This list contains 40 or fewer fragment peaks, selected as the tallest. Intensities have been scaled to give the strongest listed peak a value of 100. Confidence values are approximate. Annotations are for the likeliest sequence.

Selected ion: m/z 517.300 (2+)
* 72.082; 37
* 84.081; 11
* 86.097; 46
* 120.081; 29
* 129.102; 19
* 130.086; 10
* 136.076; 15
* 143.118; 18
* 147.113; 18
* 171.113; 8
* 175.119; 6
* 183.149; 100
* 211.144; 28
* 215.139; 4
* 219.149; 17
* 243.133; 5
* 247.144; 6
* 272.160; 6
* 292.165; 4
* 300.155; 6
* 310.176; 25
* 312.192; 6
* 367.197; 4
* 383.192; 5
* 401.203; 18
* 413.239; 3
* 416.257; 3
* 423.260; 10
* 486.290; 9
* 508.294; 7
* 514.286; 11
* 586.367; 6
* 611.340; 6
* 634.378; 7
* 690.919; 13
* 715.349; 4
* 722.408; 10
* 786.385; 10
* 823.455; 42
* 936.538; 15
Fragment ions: y1 147.113 | y2 310.176 | y3 423.260 | y6 722.408 | y7 823.455 | y8 936.538 | b2 211.144 | b3 312.192 | b6 611.340 | y1-H2O 129.102 | y1-NH3 130.086 | y2-H2O 292.165 | a2 183.149 | p-H2O++ 508.294 | internal GL-CO 143.118 | internal GL 171.113 | internal LT 215.139 | internal LE 243.133 | internal LTG 272.160 | internal GLE 300.155 | internal TGLE 401.203 | internal GLEI 413.239 | imm K-NH3 84.081 | imm L/I 86.097 | imm Y 136.076
Peptide: PLTGLEIYK (0.99)
Theoretical neutral mass: 1032.5855 Da; Explained intensity: 73%; Bonds covered: 6 of 8; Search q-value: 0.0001; Observed mass: 1032.585 Da; Stretches of unproven order: G4-E6

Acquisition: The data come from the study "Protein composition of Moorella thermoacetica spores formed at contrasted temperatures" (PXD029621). The sample material stems from Moorella thermoacetica ATCC 39073. Conditions of this sample: strain: ATCC 39073; material: spores; treatment: sporulation at 55 °C; medium: meat liver agar; extract: total spore protein extract. The protease here was trypsin. Fragmentation was carried out by HCD, with Exactive Plus as the instrument.